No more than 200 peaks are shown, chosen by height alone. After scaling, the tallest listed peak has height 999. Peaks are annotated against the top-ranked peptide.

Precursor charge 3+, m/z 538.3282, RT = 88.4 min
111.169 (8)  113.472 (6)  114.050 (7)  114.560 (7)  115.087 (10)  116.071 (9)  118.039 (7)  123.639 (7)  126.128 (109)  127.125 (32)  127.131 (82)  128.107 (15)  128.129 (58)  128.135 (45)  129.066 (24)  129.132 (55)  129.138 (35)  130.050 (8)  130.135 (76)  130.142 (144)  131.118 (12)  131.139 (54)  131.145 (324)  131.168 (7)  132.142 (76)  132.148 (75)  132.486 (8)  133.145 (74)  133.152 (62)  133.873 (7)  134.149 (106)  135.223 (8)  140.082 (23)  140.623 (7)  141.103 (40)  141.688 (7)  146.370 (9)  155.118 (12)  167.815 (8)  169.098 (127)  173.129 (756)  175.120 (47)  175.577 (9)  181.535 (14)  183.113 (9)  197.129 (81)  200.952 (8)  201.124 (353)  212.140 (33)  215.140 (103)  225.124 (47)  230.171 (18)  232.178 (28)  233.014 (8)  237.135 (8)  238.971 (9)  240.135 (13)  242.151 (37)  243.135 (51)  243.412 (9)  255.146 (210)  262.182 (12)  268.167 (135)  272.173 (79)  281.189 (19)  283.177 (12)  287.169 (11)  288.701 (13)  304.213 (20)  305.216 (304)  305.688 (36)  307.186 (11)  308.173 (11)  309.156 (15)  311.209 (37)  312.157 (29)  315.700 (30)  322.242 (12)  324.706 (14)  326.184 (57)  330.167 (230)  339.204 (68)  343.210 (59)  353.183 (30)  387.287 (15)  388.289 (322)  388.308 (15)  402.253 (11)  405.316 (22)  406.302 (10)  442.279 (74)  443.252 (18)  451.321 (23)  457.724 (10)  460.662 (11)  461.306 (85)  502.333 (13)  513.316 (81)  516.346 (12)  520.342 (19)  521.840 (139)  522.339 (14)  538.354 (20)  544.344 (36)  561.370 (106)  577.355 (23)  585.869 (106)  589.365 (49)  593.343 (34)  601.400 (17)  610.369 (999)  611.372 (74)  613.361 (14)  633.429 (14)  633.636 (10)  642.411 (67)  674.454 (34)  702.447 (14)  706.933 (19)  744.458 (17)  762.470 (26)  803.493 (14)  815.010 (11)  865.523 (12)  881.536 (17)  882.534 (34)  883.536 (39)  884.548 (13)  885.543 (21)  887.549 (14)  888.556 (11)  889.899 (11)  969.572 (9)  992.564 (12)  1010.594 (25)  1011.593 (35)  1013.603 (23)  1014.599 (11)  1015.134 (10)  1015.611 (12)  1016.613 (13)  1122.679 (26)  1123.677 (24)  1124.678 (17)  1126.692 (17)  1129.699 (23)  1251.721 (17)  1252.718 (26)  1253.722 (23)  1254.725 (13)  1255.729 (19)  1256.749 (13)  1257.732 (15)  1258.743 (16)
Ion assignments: 610.37 (y6); 173.13 (a2); 201.12 (b2); 131.15 (reporter ion); 305.22 (whole tag); 330.17 (b3); 255.15 (y2-NH3); 130.14 (reporter ion); 521.84 (y7(2+)); 268.17 (internal PAV); 169.10 (internal PA); 126.13 (reporter ion); 561.37 (internal QK(tmtpro)); 585.87 (y8(2+)); 134.15 (reporter ion); 215.14 (internal LE-CO); 127.13 (reporter ion); 513.32 (y5); 272.17 (y2); 130.14 (reporter ion); 132.14 (reporter ion); 132.15 (reporter ion); 611.37 (y6 13C); 133.15 (reporter ion); 442.28 (y4); 339.20 (internal PAVA); 642.41 (y9(2+)); 133.15 (reporter ion); 343.21 (y3); 128.13 (reporter ion); 326.18 (y3-NH3); 129.13 (reporter ion); 131.14 (reporter ion); 243.14 (internal LE); 175.12 (y1); 225.12 (internal LE-H2O); 128.14 (reporter ion); 141.10 (internal PA-CO); 242.15 (internal IQ); 305.69 (y6(2+)); 129.14 (reporter ion); 593.34 (y6-NH3); 674.45 (internal IQK(tmtpro)); 127.13 (reporter ion); 312.16 (b3-H2O); 577.36 (b8-H2O(2+)); 706.93 (y10(2+)); 443.25 (b4); 601.40 (internal K(tmtpro)PA); 803.49 (internal EIQK(tmtpro)); 522.34 (y7(2+) 13C); 183.11 (b2-H2O)
Peptide matches: {"SLEIQK(tmtpro)PAVAPR": "99%"}
Chemical formula: C66[13C]7H126N18[15N]2O20
Calculated monoisotopic mass: 1611.9633 Da
Mass error: -0.3 ppm
Explained intensity: 75%
Backbone bonds with an ion: 10 of 11
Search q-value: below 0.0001
Protein match: Protein PRRC2A (Prrc2a, Q7TSC1)
Protein positions: 30-41
Species: Mus musculus
Residues the ladder does not order: S1-L2

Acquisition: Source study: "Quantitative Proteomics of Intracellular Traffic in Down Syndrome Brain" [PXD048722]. Organism of origin: Mus musculus. Cortex synaptic (Triton-insoluble) fraction; urea/thiourea extraction, barocycler trypsin digestion, TMTpro 16plex labelling, high-pH reversed-phase fractionation with concatenation; nanoLC C18 on Orbitrap Eclipse with FAIMS (CV -45/-60/-75), HCD MS2. Recorded for this sample: strain: Ts65Dn x B6C3F1 offspring; material: cerebral cortex synaptic fraction; extract: Triton-insoluble synaptic fraction. Protein digestion was performed with trypsin.